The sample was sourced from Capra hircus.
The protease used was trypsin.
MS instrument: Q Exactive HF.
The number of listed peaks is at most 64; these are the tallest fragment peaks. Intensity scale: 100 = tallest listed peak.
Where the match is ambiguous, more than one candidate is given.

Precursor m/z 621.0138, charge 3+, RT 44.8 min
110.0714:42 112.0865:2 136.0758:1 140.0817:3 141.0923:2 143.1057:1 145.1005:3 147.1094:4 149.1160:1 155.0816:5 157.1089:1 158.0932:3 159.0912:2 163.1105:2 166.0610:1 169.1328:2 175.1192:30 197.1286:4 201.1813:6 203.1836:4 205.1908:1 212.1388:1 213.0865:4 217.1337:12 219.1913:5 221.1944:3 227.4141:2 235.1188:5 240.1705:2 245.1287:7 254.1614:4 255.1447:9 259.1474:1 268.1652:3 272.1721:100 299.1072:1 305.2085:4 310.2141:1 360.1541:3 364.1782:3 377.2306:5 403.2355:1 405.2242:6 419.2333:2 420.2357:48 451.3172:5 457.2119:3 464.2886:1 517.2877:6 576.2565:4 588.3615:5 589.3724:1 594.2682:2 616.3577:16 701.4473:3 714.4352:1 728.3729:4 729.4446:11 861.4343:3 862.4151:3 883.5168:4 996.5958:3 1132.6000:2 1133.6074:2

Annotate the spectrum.
110.07 is imm(H); 112.09 is imm(R-NH3); 155.08 is internal PG; 157.11 is y1-H2O+; 158.09 is y1-NH3+; 169.13 is internal PV-CO; 175.12 is y1+; 197.13 is internal PV; 213.09 is internal PD; 217.13 is internal PF-CO; 235.12 is internal HP; 245.13 is internal PF; 254.16 is y2-H2O+; 255.14 is y2-NH3+; 268.17 is internal IPG; 272.17 is y2+; 310.21 is internal PVI; 360.15 is internal FPD; 405.22 is internal PGIH; 420.24 is b1+; 464.29 is internal PVIPG; 517.29 is b2+; 588.36 is a3+; 616.36 is b3+; 701.45 is a4+; 728.37 is y6+; 729.44 is b4+; 883.52 is b6+; 996.60 is b7+; 1132.60 is y10+; 1133.61 is y10+ iso1

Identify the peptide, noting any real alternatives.
[iTRAQ8plex]-DPVIPGIHPFPDPR
Certainty: very strong